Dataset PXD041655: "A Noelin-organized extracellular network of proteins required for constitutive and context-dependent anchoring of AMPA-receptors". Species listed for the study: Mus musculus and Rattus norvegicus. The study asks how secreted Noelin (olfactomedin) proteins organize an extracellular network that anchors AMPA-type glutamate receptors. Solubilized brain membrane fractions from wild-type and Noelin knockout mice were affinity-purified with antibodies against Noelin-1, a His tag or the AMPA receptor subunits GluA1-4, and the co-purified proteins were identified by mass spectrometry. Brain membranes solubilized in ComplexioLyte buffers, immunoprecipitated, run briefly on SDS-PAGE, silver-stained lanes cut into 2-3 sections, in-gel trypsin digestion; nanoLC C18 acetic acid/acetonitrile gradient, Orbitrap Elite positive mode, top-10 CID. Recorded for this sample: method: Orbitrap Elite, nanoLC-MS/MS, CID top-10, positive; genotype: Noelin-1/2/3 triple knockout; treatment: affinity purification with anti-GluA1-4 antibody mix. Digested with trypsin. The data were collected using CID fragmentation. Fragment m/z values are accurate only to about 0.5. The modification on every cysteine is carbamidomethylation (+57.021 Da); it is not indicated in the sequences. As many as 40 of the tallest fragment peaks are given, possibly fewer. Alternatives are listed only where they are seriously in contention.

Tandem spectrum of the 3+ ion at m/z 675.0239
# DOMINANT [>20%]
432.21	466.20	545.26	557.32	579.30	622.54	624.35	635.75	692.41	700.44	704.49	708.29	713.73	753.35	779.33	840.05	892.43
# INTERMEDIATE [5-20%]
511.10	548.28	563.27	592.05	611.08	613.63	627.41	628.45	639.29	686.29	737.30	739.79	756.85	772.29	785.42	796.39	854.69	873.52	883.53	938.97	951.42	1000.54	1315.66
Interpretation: EQSPYVVQSIISLIMGMK - 0.99
Mods: none
Elemental formula: C90H151N21O27S2
Calculated mass: 2022.0530 Da
Precursor mass error: -1.5 ppm
Intensity explained: 47%
Bond coverage: 10 of 17
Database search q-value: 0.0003
Species: Mus musculus
Neutral mass: 2022.050 Da
What each peak is: {"y8+": 892.43, "y7+": 779.33, "y15++": 840.05, "b10-H2O++": 557.32, "y5+": 579.30, "y6+": 692.41, "y4+": 466.20, "b6+": 704.49, "b6-H2O+": 686.29, "b16++": 873.52, "y16++": 883.53, "y11++": 611.08, "b7-H2O+": 785.42, "b9-H2O+": 1000.54}